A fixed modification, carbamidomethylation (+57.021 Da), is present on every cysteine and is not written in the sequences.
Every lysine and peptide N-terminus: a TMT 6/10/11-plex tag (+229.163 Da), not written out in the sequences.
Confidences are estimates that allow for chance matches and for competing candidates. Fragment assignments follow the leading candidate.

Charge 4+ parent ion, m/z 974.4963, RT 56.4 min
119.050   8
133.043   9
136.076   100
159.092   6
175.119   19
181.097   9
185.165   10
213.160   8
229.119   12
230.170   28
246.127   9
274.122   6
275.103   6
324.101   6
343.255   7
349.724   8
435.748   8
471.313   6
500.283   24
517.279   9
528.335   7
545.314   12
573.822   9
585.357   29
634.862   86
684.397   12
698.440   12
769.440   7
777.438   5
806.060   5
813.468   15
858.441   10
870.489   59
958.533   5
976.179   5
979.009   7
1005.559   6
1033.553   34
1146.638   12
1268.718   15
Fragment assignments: 175.12: y1, 500.28: y4, 1268.72: y9, 634.86: y9++, 684.40: y10++, 777.44: y11++, 343.26: b1, 471.31: b3, 528.34: b4, 585.36: b5, 698.44: b6, 813.47: b7, 870.49: b8, 1033.55: b9, 1146.64: b10, 1005.56: a9, 185.17: internal-LV-CO, 213.16: internal-LV, 229.12: internal-ID, 246.13: internal-CL-CO, 274.12: internal-CL, 324.10: internal-YC, 769.44: internal-PANKE, 133.04: Imm-C(cam), 136.08: Imm-Y, 159.09: Imm-W, 230.17: whole tag
Rank 1: IGAGGIDGYLVEYCLEGSEEWVPANKEPVER 90%
Modifications: only the fixed ones
Precursor neutral mass: 3893.956 Da
Residues the ladder does not order: G2-A3, V11-E20, P23-E27, P28-E30

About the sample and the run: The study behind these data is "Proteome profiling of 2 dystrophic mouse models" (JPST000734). In terms of species, the sample is from Mus musculus. Recorded for this sample: strain: C57BL/6 background; material: tibialis anterior muscle; health: mixed: healthy and Duchenne muscular dystrophy models; multiplexed genotypes: wild type, mdx, mdx52 (3 mice each); fraction: IEF fraction 24. Peptides were generated by digestion with trypsin. The instrument was Q Exactive, and the fragmentation method was HCD.